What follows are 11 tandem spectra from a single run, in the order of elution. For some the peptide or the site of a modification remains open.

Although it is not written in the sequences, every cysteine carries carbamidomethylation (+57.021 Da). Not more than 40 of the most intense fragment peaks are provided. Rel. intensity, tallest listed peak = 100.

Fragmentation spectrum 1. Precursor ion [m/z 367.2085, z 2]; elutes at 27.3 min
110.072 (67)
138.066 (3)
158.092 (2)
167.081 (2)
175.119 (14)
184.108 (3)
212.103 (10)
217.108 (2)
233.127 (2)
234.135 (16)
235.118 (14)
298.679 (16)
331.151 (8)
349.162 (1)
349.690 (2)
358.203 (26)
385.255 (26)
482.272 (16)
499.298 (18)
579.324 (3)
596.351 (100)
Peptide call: HPNPLR
How sure: 0.95
Modifications: none
Chemical formula: C32H52N12O8
Calculated mass: 732.4031 Da
Residues the ladder does not order: P4-L5
Peak assignments:
imm H 110.072
y1-NH3 158.092
y1 175.119
internal-PN-CO 184.108
internal-PN 212.103
b2-H2O 217.108
b2 235.118
y5(2+) 298.679
b3-H2O 331.151
b3 349.162
prec-H2O(2+) 358.203
y3 385.255
y4-NH3 482.272
y4 499.298
y5-NH3 579.324
y5 596.351

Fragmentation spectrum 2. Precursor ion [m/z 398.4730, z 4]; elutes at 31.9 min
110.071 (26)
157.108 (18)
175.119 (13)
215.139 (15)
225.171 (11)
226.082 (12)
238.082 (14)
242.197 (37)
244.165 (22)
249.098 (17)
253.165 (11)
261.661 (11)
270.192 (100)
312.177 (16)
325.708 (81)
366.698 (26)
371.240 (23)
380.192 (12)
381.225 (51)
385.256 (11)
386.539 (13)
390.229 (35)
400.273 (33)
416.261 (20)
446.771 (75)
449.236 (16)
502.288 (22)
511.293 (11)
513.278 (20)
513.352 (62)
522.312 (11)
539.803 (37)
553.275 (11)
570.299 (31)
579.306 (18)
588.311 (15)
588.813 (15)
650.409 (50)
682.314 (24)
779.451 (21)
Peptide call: RLENGELEHIRPK
How sure: 0.99
Modifications: none
Chemical formula: C68H115N23O21
Calculated mass: 1589.8638 Da
Residues the ladder does not order: R1-L2, E3-N4, I10-R11, P12-K13
Peak assignments:
imm H 110.071
a2 242.197
y2 244.165
b2-NH3 253.165
b2 270.192
y5(2+) 325.708
a3 371.240
internal-LEH 380.192
b3-H2O 381.225
y6(2+) 390.229
y7(2+) 446.771
y8-H2O(2+) 502.288
y8(2+) 511.293
b4 513.278
y4 513.352
y9(2+) 539.803
b5-NH3 553.275
b5 570.299
y10-NH3(2+) 588.311
y10-NH3(2+) iso1 588.813
y5 650.409
b6-NH3 682.314
y6 779.451

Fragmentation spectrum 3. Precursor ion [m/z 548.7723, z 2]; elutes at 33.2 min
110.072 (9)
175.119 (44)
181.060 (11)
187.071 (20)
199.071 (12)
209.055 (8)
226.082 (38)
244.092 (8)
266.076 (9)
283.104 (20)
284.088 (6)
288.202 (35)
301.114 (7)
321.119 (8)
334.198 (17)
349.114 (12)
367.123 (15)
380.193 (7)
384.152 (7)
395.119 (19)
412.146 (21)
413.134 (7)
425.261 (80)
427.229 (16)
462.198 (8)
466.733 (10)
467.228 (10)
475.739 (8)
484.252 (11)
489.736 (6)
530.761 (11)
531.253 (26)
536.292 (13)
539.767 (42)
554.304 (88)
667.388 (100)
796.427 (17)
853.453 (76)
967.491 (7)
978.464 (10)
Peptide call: ENGELEHIR
How sure: 0.99
Modifications: none
Chemical formula: C45H73N15O17
Calculated mass: 1095.5309 Da
Residues the ladder does not order: none
Peak assignments:
imm H 110.072
y1 175.119
internal-GE 187.071
b2-H2O 226.082
b2 244.092
b3-H2O 283.104
b3-NH3 284.088
y2 288.202
b3 301.114
y5(2+) 334.198
internal-LEH 380.193
b4-H2O 412.146
b4-NH3 413.134
y3 425.261
y7(2+) 427.229
y8-NH3(2+) 475.739
y8(2+) 484.252
y4-H2O 536.292
prec-H2O(2+) 539.767
y4 554.304
y5 667.388
y6 796.427
y7 853.453
y8 967.491

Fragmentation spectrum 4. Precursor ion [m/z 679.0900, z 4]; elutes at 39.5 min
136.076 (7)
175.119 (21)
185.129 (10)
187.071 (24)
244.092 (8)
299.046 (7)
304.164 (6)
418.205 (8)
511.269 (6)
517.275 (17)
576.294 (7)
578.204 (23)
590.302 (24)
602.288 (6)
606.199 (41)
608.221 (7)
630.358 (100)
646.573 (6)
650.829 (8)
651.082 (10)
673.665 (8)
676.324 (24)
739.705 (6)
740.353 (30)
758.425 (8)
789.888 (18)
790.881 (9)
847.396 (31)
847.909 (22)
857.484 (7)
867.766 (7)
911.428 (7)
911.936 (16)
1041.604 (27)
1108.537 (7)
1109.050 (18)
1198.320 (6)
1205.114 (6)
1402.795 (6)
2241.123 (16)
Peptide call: NPASKPTPVQDVQGDGRWMSLHHR
How sure: 0.90
Modifications: none
Chemical formula: C116H181N39O35S
Calculated mass: 2712.3303 Da
Residues the ladder does not order: N1-K5, P6-V9, G14-D15, G16-H23
Peak assignments:
y1 175.119
y9(2+) 590.302
y11(2+) 676.324
y12(2+) 740.353
y13(2+) 789.888
y14(2+) 847.396
y15(2+) 911.428
y19(2+) 1108.537

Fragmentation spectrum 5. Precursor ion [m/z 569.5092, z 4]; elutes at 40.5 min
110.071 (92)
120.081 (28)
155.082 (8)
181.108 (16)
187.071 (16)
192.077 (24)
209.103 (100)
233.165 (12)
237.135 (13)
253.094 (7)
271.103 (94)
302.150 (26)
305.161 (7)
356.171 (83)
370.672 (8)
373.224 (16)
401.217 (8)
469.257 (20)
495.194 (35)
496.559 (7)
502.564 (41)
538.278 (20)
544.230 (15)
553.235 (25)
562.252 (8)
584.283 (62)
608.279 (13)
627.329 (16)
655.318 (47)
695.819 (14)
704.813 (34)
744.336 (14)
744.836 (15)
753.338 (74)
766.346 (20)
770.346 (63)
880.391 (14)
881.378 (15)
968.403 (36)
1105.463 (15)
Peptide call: AHFLDADPGFVHSDGTISHHD
How sure: 0.99
Modifications: none
Chemical formula: C100H139N29O33
Calculated mass: 2274.0090 Da
Residues the ladder does not order: A1-H2, G9-V11, G15-T16, S18-H19, H20-D21
Peak assignments:
imm H 110.071
imm F 120.081
internal-PG 155.082
a2 181.108
internal-DA 187.071
b2 209.103
internal-VH 237.135
y2-H2O 253.094
y2 271.103
internal-PGF 302.150
b3 356.171
internal-PGFV 401.217
b4 469.257
y4 495.194
y14(3+) 502.564
internal-PGFVH 538.278
y10-H2O(2+) 544.230
y10(2+) 553.235
b5 584.283
y5 608.279
b6 655.318
y13(2+) 704.813
y14-H2O(2+) 744.336
y14-H2O(2+) iso1 744.836
y14(2+) 753.338
y7 766.346
b7 770.346
y8 881.378
y9 968.403
y10 1105.463

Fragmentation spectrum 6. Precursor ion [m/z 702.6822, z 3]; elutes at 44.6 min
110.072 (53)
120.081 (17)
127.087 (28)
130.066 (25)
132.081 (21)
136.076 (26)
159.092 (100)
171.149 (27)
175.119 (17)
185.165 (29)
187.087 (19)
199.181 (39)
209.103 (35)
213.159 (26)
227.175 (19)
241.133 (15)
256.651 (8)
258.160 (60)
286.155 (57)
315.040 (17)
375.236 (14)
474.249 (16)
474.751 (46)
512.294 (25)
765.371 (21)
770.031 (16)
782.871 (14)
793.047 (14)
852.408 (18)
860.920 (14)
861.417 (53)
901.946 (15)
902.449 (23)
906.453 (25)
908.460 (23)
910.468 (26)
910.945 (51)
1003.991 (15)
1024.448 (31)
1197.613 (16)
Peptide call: VWVGTN[+0.9840]NHGHTAEQVTGGIK
How sure: 0.30
Alternative assignments: VWVGTNN[+0.9840]HGHTAEQVTGGIK (0.25); other (0.45)
Positional isomers that this scan does not fully resolve.
Peak assignments, taking the likeliest candidate:
imm H 110.072
imm W 159.092
a2 258.160
b2 286.155
y17-H2O(2+) 852.408
y17(2+) 861.417
y18-H2O(2+) 901.946
y18-NH3(2+) 902.449
y18(2+) 910.945
y19(2+) 1003.991
y12 1197.613

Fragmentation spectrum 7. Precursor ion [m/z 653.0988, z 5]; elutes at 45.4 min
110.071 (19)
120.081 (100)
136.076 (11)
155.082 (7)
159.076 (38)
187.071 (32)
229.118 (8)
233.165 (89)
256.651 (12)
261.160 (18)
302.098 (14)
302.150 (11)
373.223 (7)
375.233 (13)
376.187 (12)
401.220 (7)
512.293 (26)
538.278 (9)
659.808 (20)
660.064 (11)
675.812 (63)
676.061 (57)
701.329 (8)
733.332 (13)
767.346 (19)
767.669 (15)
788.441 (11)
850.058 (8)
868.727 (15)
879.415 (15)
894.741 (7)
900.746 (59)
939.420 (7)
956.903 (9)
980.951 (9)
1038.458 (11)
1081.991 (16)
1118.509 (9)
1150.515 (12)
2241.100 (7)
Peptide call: FLDADPGFVHSDGTISHHDM[+15.9949]YDYLHLSR
How sure: 0.90
Modifications: oxidation on M20
Chemical formula: C145H205N39O46S
Calculated mass: 3260.4622 Da
Residues the ladder does not order: F1-L2, A4-D5, P6-V9, H10-S11, G13-H17, H18-D22, Y23-L24, L26-R28
Peak assignments:
imm H 110.071
imm F 120.081
imm Y 136.076
internal-PG 155.082
internal-GT 159.076
internal-DA 187.071
internal-LD 229.118
a2 233.165
y4(2+) 256.651
b2 261.160
internal-DAD 302.098
internal-PGF 302.150
y3 375.233
b3 376.187
internal-PGFV 401.220
y4 512.293
internal-PGFVH 538.278
y11-CH4SO(2+) 701.329
y11(2+) 733.332
y19(3+) 767.346
y6 788.441
y23(3+) 900.746
y16(2+) 980.951
y17(2+) 1038.458
y19-CH4SO(2+) 1118.509
y19(2+) 1150.515

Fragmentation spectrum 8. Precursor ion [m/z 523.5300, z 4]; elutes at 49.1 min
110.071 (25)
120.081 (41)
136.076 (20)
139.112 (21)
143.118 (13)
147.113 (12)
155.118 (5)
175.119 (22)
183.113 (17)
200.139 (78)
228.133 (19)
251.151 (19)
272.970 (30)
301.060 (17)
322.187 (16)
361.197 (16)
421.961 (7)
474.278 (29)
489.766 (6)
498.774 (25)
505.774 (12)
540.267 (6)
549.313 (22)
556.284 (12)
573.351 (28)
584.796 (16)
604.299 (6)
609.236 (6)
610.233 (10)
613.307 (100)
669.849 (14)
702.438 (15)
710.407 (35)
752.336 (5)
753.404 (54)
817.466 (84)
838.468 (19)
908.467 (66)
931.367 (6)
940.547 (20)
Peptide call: LHALNFGIGGDGTQHVLWR
How sure: 0.90
Modifications: none
Chemical formula: C95H143N29O25
Calculated mass: 2090.0810 Da
Residues the ladder does not order: L1-H2, L4-N5, F6-G7, G12-T13
Peak assignments:
imm H 110.071
imm F 120.081
y1 175.119
internal-LN-CO 200.139
internal-LN 228.133
b2 251.151
b3 322.187
y2 361.197
y3 474.278
y8-H2O(2+) 489.766
y8(2+) 498.774
b5 549.313
y9(2+) 556.284
y4 573.351
y10(2+) 584.796
y11-H2O(2+) 604.299
y11(2+) 613.307
y12(2+) 669.849
y5 710.407
b7 753.404
y6 838.468

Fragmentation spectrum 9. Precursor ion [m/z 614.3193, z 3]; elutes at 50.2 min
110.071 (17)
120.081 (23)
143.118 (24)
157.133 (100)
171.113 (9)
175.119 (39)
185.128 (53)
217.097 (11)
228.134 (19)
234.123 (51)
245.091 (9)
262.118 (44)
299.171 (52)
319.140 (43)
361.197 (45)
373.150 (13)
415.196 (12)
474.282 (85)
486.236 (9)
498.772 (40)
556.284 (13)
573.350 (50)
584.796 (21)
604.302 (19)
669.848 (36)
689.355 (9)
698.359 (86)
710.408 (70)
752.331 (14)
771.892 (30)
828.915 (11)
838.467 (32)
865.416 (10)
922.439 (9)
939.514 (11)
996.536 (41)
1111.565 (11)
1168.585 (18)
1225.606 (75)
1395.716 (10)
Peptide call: ALNFGIGGDGTQHVLWR
How sure: 0.99
Modifications: none
Chemical formula: C83H125N25O23
Calculated mass: 1839.9380 Da
Residues the ladder does not order: A1-L2
Peak assignments:
imm H 110.071
imm F 120.081
internal-GI-CO 143.118
a2 157.133
internal-GI 171.113
y1 175.119
b2 185.128
internal-LN 228.134
internal-NF-CO 234.123
internal-NF 262.118
b3 299.171
internal-NFG 319.140
y2 361.197
y3 474.282
b5-NH3 486.236
y8(2+) 498.772
y9(2+) 556.284
y4 573.350
y10(2+) 584.796
y11-H2O(2+) 604.302
y12(2+) 669.848
y13-H2O(2+) 689.355
y13(2+) 698.359
y5 710.408
y14(2+) 771.892
y15(2+) 828.915
y6 838.467
y7 939.514
y8 996.536
y9 1111.565
y10 1168.585
y11 1225.606
y13 1395.716

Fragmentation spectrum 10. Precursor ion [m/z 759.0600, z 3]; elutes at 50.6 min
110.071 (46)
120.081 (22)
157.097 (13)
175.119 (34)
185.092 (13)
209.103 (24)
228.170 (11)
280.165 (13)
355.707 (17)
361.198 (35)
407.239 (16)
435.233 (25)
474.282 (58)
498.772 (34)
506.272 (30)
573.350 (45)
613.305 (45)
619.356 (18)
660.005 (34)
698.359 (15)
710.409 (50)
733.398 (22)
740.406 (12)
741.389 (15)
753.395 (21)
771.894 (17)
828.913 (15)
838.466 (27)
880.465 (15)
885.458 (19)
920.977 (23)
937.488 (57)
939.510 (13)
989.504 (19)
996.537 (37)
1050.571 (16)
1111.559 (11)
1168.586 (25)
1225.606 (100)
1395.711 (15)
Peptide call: SPLHALNFGIGGDGTQHVLWR
How sure: 0.99
Modifications: none
Chemical formula: C103H155N31O28
Calculated mass: 2274.1658 Da
Residues the ladder does not order: S1-P2
Peak assignments:
imm H 110.071
imm F 120.081
a2 157.097
y1 175.119
b2 185.092
internal-HA 209.103
b3-H2O 280.165
y5(2+) 355.707
y2 361.198
a4 407.239
b4 435.233
y3 474.282
y8(2+) 498.772
b5 506.272
y4 573.350
y11(2+) 613.305
b6 619.356
y18(3+) 660.005
y13(2+) 698.359
y5 710.409
b7 733.398
y14(2+) 771.894
y15(2+) 828.913
y6 838.466
b8 880.465
y16(2+) 885.458
y17(2+) 920.977
b9 937.488
y7 939.510
y18(2+) 989.504
y8 996.537
b10 1050.571
y9 1111.559
y10 1168.586
y11 1225.606
y13 1395.711

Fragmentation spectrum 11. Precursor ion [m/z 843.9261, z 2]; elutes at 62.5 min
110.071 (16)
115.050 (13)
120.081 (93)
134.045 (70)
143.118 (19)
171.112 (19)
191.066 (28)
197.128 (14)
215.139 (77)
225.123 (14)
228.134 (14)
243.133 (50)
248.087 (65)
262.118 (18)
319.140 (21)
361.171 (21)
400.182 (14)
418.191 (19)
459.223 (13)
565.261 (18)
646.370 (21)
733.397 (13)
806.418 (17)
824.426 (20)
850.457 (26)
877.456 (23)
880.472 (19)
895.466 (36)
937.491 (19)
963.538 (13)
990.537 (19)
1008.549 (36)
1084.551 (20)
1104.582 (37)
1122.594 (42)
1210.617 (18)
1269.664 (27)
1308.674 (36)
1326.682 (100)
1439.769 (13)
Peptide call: ELFSPLHALNFGIGGD
How sure: 0.99
Modifications: none
Chemical formula: C78H115N19O23
Calculated mass: 1685.8413 Da
Residues the ladder does not order: E1-L2, F3-S4, P5-H7
Peak assignments:
imm H 110.071
internal-GG 115.050
imm F 120.081
y1 134.045
internal-GI-CO 143.118
internal-GI 171.112
y2 191.066
a2 215.139
b2-H2O 225.123
internal-LN 228.134
b2 243.133
y3 248.087
internal-NF 262.118
internal-NFG 319.140
y4 361.171
y5-H2O 400.182
y5 418.191
b4-H2O 459.223
y6 565.261
internal-PLHALN 646.370
b7-H2O 806.418
b7 824.426
b8-H2O 877.456
b8 895.466
b9-H2O 990.537
b9 1008.549
b10-H2O 1104.582
b10 1122.594
y12 1210.617
b11 1269.664
b12-H2O 1308.674
b12 1326.682
b13 1439.769

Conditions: Derived from Homo sapiens. Precursor fragmentation: HCD.